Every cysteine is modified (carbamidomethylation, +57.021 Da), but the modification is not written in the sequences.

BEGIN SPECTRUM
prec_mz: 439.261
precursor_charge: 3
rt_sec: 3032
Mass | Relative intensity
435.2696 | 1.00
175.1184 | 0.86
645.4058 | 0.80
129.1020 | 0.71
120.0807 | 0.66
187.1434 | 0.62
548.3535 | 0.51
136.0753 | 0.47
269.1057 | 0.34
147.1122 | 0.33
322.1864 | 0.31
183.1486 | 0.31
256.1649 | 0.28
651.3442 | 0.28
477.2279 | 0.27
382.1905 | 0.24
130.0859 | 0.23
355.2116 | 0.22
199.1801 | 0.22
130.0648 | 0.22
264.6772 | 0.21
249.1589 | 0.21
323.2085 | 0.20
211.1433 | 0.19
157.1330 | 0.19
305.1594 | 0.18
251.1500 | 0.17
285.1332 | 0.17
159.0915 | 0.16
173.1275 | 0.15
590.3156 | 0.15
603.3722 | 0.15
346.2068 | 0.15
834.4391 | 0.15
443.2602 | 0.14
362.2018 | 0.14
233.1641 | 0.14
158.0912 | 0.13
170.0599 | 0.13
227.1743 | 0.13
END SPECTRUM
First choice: KKDAIDPLLFR (confidence 99%)
Modified residues: none; Calculated monoisotopic mass: 1314.7660 Da; Backbone bonds with an ion: 7 of 10; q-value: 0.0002
Peak assignments: 120.0807: Imm-F, 129.1020: b2++, 158.0912: y1-NH3+, 175.1184: y1+, 183.1486: int PL-CO, 199.1801: int LL-CO, 211.1433: int PL, 227.1743: int LL, 305.1594: y2-NH3+, 322.1864: y2+, 323.2085: y5++, 435.2696: y3+, 443.2602: b4+, 548.3535: y4+, 645.4058: y5+

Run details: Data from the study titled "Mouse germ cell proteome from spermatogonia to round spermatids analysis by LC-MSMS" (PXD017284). Origin (species): Mus musculus. Proteomic profiling of mouse male germ cells isolated at nine sub-stages of spermatogenesis, from spermatogonia through meiosis to round spermatids. Each sample's peptides were split into five high-pH fractions and each fraction was analysed three times. Sample conditions: material: male germ cells; fraction: fraction 4. The proteins were cleaved with trypsin. These are HCD spectra acquired on Q Exactive HF.